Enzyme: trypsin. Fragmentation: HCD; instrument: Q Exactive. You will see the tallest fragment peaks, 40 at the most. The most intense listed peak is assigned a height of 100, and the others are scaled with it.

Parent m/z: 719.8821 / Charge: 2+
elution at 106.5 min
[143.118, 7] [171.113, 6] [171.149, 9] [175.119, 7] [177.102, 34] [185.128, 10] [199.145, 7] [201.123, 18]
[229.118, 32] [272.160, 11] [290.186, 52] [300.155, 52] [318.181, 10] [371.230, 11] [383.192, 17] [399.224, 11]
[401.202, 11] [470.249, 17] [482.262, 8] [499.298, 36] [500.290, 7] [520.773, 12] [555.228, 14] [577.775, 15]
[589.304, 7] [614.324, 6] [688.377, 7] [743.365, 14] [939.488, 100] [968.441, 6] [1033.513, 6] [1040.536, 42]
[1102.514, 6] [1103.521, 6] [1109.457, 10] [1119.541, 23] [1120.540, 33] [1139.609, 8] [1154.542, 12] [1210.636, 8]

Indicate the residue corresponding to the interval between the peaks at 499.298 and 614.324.
The observed gap, 115.026, agrees with the residue mass of aspartate (D), 115.027.

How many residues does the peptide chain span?
13 amino acid residues.

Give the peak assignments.
ion	m/z
AV-CO internal	143.118
AV internal	171.113
y_1	175.119
a_2	201.123
b_2	229.118
a_3	272.160
b_3	300.155
a_4	371.230
b_4	399.224
EAVT internal	401.202
y_8^2+	470.249
b_5-H2O	482.262
y_4	499.298
y_9^2+	520.773
y_5	614.324
y_6	743.365
y_8	939.488
y_9	1040.536
y_10	1139.609
y_11	1210.636

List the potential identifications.
VEAVTPVEDPNLR (prob. 99%)

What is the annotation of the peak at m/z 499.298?
m/z 499.298: y_4, the last 4 residues (PNLR), charge 1+.

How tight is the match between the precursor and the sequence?
The theoretical value, m/z 719.8805, yields a relative error of +2.3 ppm.